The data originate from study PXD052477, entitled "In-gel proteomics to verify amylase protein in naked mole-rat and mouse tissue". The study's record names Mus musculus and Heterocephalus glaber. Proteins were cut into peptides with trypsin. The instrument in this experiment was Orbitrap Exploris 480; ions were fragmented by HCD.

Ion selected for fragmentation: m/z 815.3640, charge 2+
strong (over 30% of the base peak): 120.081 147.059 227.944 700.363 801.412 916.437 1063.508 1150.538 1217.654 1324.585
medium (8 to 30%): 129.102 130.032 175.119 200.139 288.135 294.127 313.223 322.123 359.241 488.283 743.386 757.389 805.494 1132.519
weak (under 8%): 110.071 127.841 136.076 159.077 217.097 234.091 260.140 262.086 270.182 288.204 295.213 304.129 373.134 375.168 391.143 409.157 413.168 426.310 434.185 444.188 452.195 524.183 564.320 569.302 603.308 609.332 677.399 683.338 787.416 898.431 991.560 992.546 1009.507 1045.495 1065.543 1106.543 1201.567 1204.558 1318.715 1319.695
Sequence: GTFC(pam)SFDTPDEAIR
Reliability: 0.75
Other possibilities: none found
Precursor neutral mass: 1628.713 Da
Fragment ions: 175.119 [y_1], 288.204 [y_2], 359.241 [y_3], 488.283 [y_4], 603.308 [y_5], 700.363 [y_6], 801.412 [y_7], 916.437 [y_8], 1063.508 [y_9], 1150.538 [y_10], 1324.585 [y_11], 159.077 [b_2], 683.338 [y_6-NH3], 898.431 [y_8-H2O], 1045.495 [y_9-H2O], 1132.519 [y_10-H2O], 288.135 [b_3-H2O], 234.091 [internal-C(pam)S-CO], 262.086 [internal-C(pam)S], 294.127 [internal-FC(pam)-CO], 322.123 [internal-FC(pam)], 391.143 [internal-FC(pam)S-H2O], 409.157 [internal-FC(pam)S], 413.168 [internal-PDEA], 524.183 [internal-C(pam)SFD], 120.081 [Imm-F]